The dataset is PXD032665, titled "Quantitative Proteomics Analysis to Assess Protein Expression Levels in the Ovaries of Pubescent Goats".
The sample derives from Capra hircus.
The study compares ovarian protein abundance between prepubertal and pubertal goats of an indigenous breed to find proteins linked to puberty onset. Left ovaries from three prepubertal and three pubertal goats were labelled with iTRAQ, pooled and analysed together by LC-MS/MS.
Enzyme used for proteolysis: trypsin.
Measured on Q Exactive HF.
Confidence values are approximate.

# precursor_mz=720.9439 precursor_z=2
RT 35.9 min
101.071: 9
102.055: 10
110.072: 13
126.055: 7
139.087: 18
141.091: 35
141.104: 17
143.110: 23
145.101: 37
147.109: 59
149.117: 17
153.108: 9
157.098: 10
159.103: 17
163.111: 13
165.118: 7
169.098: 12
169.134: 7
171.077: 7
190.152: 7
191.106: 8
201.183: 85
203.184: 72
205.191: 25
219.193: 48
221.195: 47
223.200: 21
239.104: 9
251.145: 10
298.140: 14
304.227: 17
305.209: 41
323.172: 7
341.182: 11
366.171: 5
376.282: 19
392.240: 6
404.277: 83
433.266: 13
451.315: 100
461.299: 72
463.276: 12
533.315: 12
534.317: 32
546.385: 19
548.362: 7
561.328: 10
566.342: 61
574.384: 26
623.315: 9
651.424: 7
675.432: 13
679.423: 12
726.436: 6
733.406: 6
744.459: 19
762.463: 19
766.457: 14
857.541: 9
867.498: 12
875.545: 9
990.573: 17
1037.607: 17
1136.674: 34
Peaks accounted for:
451.32,y1
566.34,y2
679.42,y3
766.46,y4
867.50,y5
1037.61,y7
404.28,b1
461.30,b2
574.38,b3
675.43,b4
762.46,b5
875.55,b6
990.57,b7
857.54,b6-H2O
376.28,a1
546.39,a3
305.21,intact tag
Ranking:
#1 [+304.2054]-VGITSIN[+0.9840]K[+304.2054] | confident
Modifications: an iTRAQ 8-plex tag on the N-terminus, deamidation on N7 and an iTRAQ 8-plex tag on K8
Molecular formula: C50[13C]14H113N15[15N]2O19
Theoretical neutral mass: 1439.8809 Da
Error: -5.3 ppm
Explained intensity: 38%
Cleavages seen: 7 of 7
Precursor neutral mass: 1439.873 Da